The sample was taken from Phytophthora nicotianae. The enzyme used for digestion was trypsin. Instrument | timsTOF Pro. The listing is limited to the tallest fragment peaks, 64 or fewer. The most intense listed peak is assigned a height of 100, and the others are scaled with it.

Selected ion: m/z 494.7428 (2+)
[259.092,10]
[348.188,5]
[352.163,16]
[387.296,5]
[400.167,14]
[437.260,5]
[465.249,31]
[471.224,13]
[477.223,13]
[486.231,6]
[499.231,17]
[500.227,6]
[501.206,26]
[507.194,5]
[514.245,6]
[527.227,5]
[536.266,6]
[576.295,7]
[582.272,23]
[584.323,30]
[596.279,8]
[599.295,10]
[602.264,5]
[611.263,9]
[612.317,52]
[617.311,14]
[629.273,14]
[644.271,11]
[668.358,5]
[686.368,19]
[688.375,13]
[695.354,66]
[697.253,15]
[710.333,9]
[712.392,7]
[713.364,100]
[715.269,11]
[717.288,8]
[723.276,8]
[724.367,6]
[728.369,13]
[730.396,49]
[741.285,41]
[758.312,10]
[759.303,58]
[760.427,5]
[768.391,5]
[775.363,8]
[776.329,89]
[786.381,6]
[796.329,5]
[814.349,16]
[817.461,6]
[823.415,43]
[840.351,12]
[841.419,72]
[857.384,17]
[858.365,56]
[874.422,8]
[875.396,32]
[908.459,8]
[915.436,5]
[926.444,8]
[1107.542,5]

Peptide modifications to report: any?
No, none to report.

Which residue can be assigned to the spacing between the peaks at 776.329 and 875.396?
The peaks are 99.067 apart, matching valine (V) with residue mass 99.068.

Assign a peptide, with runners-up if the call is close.
  LVDHFTQE, probability 99%

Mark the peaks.
| m/z | ion |
|---|---|
| 259.092 | y(2)-NH3 |
| 352.163 | internal VDH |
| 400.167 | internal DHF |
| 465.249 | b(4) |
| 486.231 | parent-NH3++ |
| 499.231 | internal VDHF |
| 514.245 | internal HFTQ |
| 584.323 | a(5) |
| 612.317 | b(5) |
| 644.271 | y(5)-NH3 |
| 695.354 | b(6)-H2O |
| 713.364 | b(6) |
| 758.312 | y(6)-H2O |
| 759.303 | y(6)-NH3 |
| 776.329 | y(6) |
| 823.415 | b(7)-H2O |
| 841.419 | b(7) |
| 857.384 | y(7)-H2O |
| 858.365 | y(7)-NH3 |
| 875.396 | y(7) |

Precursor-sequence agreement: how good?
Taking 494.7404 as the calculated m/z, the error equals +4.9 ppm.